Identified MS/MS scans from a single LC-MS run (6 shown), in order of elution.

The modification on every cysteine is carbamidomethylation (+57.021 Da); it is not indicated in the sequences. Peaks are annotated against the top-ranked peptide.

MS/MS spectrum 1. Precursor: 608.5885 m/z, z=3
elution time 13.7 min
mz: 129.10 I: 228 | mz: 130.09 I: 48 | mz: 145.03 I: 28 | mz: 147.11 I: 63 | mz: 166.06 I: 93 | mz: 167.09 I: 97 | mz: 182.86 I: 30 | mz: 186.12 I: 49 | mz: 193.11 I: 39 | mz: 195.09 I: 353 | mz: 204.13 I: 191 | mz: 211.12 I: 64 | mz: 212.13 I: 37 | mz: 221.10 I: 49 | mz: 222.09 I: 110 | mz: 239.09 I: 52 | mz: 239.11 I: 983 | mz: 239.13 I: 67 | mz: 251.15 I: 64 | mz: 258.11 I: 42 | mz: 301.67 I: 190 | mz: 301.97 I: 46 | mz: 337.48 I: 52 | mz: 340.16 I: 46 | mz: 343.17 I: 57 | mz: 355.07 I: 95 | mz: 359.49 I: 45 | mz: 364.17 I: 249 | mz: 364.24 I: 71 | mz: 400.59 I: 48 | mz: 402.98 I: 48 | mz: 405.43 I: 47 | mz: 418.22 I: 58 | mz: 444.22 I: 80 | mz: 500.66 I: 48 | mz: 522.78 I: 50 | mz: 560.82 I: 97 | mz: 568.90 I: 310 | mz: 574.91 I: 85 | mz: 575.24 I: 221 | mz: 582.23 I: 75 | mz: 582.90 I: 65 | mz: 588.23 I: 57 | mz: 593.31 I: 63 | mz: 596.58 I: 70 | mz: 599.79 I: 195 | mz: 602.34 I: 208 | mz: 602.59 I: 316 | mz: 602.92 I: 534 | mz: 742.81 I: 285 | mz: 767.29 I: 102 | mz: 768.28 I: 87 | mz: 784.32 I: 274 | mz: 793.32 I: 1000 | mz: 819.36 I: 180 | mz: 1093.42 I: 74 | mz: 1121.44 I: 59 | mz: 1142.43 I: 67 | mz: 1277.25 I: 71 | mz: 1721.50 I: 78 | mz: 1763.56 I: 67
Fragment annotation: 147.11 -> y1, 204.13 -> y2, 364.17 -> y3, 767.29 -> y6, 1142.43 -> y9, 793.32 -> y13++, 239.11 -> b2, 340.16 -> b3, 129.10 -> y1-H2O, 130.09 -> y1-NH3, 186.12 -> y2-H2O, 784.32 -> y13-H2O++, 221.10 -> b2-H2O, 211.12 -> a2, 602.59 -> parent-H2O+++, 343.17 -> internal GER, 444.22 -> internal TGER, 602.92 -> parent-H2O+++ M+1
Leading candidate: THTGERPYDCNECGK
Probability correct: 99%
Theoretical neutral mass: 1822.7363 Da | Matched intensity: 51% | Residues the ladder does not order: T1-H2, G4-R6, P7-D9, C10-E12

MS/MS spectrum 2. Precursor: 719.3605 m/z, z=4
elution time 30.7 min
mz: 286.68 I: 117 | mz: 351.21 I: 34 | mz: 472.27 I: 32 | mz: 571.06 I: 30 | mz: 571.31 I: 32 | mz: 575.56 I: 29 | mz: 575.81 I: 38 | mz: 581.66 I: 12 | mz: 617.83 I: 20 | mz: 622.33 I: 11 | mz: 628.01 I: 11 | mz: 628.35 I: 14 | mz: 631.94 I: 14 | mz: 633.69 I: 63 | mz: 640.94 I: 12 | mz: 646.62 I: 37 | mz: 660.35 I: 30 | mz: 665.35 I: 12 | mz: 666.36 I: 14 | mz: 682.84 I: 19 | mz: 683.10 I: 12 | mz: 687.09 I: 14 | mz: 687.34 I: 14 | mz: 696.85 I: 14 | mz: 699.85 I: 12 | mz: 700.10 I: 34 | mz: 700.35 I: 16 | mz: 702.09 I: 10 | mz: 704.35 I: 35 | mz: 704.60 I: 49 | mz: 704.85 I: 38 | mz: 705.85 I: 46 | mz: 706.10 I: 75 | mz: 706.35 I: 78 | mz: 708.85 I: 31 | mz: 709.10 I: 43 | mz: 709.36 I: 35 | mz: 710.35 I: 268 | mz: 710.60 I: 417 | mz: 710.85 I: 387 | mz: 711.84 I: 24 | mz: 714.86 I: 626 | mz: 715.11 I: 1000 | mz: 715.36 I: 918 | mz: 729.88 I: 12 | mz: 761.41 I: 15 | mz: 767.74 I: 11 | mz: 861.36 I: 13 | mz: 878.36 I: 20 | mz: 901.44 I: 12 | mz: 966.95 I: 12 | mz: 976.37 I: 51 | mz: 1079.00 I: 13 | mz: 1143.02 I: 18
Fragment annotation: 286.68 -> y4++, 351.21 -> y5++, 472.27 -> y7++, 665.35 -> y10++, 729.88 -> y11++, 581.66 -> y13+++, 633.69 -> y14+++, 687.09 -> y21++++, 976.37 -> b8, 1079.00 -> b17-NH3++, 1143.02 -> b18-H2O++, 714.86 -> parent-H2O++++, 715.11 -> parent-NH3++++, 687.34 -> y21++++ M+1, 715.36 -> parent-NH3++++ M+1
Leading candidate: EMEADERDRKREKEELEEIRQR
Probability correct: 90%
Theoretical neutral mass: 2873.4050 Da | Matched intensity: 59% | Residues the ladder does not order: M2-D8, K10-R11, K13-E15, L16-E17, I19-R22

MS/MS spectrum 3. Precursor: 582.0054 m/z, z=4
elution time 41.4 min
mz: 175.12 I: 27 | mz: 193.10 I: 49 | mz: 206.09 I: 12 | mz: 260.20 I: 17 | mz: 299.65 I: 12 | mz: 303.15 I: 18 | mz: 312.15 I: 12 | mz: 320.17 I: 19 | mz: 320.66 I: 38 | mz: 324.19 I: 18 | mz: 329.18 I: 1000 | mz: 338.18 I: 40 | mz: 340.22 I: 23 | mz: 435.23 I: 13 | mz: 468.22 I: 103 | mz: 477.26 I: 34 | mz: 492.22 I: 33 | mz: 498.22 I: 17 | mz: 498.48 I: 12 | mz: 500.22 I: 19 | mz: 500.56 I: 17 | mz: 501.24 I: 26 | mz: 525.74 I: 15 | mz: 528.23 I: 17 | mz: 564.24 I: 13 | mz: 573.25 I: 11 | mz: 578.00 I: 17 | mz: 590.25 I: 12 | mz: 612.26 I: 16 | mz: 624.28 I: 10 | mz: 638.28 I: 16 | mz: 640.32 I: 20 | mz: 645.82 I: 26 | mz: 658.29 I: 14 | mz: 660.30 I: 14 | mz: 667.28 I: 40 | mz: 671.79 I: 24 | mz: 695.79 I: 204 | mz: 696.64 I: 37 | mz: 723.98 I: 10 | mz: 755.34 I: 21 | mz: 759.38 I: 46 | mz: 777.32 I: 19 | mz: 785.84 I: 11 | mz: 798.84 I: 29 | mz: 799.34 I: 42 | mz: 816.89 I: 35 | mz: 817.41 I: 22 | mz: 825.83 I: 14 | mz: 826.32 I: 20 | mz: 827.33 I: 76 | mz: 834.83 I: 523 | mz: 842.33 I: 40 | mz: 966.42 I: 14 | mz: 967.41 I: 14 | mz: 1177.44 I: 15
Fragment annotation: 175.12 -> y1, 338.18 -> y2, 329.18 -> y4++, 468.22 -> y6++, 525.74 -> y7++, 590.25 -> y8++, 671.79 -> y9++, 498.22 -> y14++++, 492.22 -> b4, 827.33 -> b7, 638.28 -> b10++, 695.79 -> b11++, 777.32 -> b12++, 834.83 -> b13++, 320.17 -> y2-H2O, 477.26 -> y3-NH3, 640.32 -> y4-NH3, 320.66 -> y4-NH3++, 755.34 -> y5-NH3, 798.84 -> y11-NH3++, 825.83 -> b13-H2O++, 826.32 -> b13-NH3++, 193.10 -> a2, 799.34 -> a7, 564.24 -> internal DRYE, 498.48 -> y14++++ M+1
Leading candidate: GYDRGYDRYEDYDYRYR
Probability correct: 99%
Theoretical neutral mass: 2323.9883 Da | Matched intensity: 80% | Residues the ladder does not order: G1-D3, G5-D7, Y14-R15

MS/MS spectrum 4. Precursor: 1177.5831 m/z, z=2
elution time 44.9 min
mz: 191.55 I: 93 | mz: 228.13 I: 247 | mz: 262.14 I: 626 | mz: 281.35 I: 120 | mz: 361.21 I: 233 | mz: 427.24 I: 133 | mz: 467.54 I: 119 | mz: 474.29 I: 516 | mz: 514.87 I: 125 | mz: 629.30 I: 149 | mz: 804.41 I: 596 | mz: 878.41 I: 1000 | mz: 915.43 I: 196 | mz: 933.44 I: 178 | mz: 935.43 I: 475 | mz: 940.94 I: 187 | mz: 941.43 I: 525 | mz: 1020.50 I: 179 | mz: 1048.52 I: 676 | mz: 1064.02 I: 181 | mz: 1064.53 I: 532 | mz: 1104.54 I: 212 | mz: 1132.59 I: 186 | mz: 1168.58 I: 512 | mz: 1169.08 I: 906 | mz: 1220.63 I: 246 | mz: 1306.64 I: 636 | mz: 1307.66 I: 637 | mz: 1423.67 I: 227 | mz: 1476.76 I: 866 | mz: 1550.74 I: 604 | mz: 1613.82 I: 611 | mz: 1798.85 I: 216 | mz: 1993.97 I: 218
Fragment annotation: 262.14 -> y2, 361.21 -> y3, 474.29 -> y4, 804.41 -> y7, 1132.59 -> y10, 1306.64 -> y12, 1476.76 -> y14, 1613.82 -> y15, 1064.02 -> y20++, 228.13 -> b2, 878.41 -> b8, 935.43 -> b9, 1048.52 -> b10, 1550.74 -> b15, 940.94 -> b18++, 1993.97 -> b19, 1104.54 -> b21++, 915.43 -> y8-NH3, 1168.58 -> parent-H2O++, 1169.08 -> parent-NH3++
Leading candidate: VQAQENAHGLSSSLQSNELVDK
Probability correct: 99%
Theoretical neutral mass: 2353.1510 Da | Matched intensity: 74% | Residues the ladder does not order: V1-Q2, A3-A7, S13-Q15, S16-E18

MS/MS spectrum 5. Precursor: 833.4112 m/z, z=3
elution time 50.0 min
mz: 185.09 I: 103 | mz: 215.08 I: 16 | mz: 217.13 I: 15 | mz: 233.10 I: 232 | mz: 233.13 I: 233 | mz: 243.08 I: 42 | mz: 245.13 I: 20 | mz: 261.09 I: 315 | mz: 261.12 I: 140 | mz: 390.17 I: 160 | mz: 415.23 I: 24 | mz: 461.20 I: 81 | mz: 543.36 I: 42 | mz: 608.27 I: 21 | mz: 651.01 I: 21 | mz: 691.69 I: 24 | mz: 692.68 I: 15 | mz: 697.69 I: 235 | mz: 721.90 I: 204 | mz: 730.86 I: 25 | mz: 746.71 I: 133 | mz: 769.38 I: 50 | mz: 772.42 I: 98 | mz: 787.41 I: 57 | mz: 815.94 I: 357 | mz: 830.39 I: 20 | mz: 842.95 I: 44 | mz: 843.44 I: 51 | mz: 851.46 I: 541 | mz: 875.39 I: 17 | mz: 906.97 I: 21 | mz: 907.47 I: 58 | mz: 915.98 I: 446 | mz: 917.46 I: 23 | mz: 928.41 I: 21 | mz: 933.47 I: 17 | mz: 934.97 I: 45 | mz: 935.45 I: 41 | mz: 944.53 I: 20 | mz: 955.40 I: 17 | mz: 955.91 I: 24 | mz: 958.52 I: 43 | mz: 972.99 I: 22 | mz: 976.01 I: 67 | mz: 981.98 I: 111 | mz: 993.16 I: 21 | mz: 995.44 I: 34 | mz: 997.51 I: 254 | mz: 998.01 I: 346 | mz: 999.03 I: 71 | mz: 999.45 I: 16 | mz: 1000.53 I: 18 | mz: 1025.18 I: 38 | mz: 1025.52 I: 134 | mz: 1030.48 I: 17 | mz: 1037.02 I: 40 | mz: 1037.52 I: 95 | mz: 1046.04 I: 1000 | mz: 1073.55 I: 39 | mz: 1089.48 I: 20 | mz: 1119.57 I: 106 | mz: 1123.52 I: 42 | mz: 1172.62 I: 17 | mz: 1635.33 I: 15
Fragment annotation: 721.90 -> y13++, 772.42 -> y14++, 815.94 -> y15++, 851.46 -> y16++, 915.98 -> y17++, 997.51 -> y18++, 1046.04 -> y19++, 697.69 -> y19+++, 1119.57 -> y20++, 746.71 -> y20+++, 261.09 -> b2, 842.95 -> y16-NH3++, 906.97 -> y17-H2O++, 907.47 -> y17-NH3++, 1037.52 -> y19-NH3++, 243.08 -> b2-H2O, 233.10 -> a2, 217.13 -> internal FP-CO, 233.13 -> internal PY-CO, 245.13 -> internal FP, 261.12 -> internal PY, 390.17 -> internal PYE, 461.20 -> internal PYEA, 998.01 -> y18++ M+1
Leading candidate: EMFPYEASTPTGISASCRRPIK
Probability correct: 90%
Theoretical neutral mass: 2497.2094 Da | Matched intensity: 78% | Residues the ladder does not order: E1-M2, P10-K22

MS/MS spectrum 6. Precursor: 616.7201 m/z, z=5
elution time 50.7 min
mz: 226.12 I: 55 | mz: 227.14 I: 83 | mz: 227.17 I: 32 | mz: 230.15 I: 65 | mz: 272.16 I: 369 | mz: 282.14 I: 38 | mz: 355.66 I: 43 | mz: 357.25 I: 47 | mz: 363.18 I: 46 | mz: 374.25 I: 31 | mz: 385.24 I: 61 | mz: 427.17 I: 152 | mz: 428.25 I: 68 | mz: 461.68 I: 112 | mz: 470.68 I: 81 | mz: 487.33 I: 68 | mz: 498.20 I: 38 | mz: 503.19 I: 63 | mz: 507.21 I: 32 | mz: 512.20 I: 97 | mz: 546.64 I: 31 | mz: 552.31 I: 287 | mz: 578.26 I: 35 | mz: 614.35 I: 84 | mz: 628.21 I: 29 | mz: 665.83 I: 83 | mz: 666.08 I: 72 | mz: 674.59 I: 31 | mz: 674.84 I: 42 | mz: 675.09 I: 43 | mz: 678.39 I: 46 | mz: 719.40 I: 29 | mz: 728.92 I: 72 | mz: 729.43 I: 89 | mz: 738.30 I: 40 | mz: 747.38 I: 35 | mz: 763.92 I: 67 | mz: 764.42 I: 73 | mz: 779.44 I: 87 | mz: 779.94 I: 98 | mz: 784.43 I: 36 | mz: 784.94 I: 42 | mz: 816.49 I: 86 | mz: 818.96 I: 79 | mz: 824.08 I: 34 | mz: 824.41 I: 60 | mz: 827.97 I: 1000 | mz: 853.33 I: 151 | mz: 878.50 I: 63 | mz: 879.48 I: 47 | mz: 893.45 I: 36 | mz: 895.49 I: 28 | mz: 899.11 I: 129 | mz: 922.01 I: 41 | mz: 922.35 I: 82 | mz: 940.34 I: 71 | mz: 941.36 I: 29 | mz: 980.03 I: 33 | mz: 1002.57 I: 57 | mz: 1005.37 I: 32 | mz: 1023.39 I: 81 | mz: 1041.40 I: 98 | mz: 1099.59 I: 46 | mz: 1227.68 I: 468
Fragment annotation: 374.25 -> y3, 487.33 -> y4, 816.49 -> y7, 1002.57 -> y8, 1227.68 -> y10, 614.35 -> y10++, 678.39 -> y11++, 728.92 -> y12++, 779.44 -> y13++, 827.97 -> y14++, 552.31 -> y14+++, 878.50 -> y15++, 922.01 -> y16++, 824.08 -> y22+++, 899.11 -> y24+++, 272.16 -> b3, 385.24 -> b4, 818.96 -> y14-H2O++, 357.25 -> a4, 226.12 -> internal PQ, 227.17 -> internal LI, 230.15 -> internal TK, 363.18 -> internal PQH, 428.25 -> internal PTTK, 578.26 -> internal PQHSAG, 779.94 -> y13++ M+1, 824.41 -> y22+++ M+1
Leading candidate: SALIPQHSAGCDSTPTTKPQWSLELARK
Probability correct: 99%
Theoretical neutral mass: 3078.5557 Da | Matched intensity: 62% | Residues the ladder does not order: S1-L3, P5-Q6, H7-D12, P19-Q20, S22-E24, A26-K28

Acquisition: Source species: Homo sapiens. Sample details: strain: U2OS; treatment: hydroxyurea; time: 2 h; extract: His10-SUMO-2 conjugate purification (denaturing). Cleaved with trypsin. For these spectra the fragmentation method was HCD.